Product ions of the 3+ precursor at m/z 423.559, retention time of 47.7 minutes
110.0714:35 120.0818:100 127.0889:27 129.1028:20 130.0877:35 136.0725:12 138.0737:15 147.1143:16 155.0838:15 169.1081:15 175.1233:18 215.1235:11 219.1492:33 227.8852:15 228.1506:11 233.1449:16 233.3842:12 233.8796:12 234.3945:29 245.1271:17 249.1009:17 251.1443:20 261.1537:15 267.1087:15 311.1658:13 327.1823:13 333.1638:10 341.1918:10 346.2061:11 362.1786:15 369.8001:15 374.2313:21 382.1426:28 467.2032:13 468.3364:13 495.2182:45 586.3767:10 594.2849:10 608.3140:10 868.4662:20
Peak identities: 147.1143 y1, 261.1537 y2, 868.4662 y7, 155.0838 b2, 129.1028 y1-H2O, 130.0877 y1-NH3, 127.0889 a2, 495.2182 int. DEHL, 110.0714 imm. H, 120.0818 imm. F
Interpretation: GPFVDEHLLNK
Estimated probability: 0.90
Modifications: none
Elemental formula: C58H89N15O17
Share of listed intensity explained: 41%
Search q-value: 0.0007
Protein: Small ribosomal subunit protein uS19 (rpsS, P66482)
Taxon: Corynebacterium glutamicum

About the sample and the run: Organism: Corynebacterium glutamicum ATCC 13032. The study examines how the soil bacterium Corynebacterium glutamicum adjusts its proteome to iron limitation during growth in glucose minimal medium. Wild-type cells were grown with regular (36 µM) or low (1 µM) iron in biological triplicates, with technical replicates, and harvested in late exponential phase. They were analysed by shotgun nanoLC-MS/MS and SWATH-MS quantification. The sample: strain: ATCC 13032; genotype: wild type; material: cells; medium: glucose minimal medium; time: late exponential phase; treatment: regular iron; dose: 36 µM iron. The proteins underwent trypsin digestion. The experiment used TripleTOF 6600 as its mass spectrometer.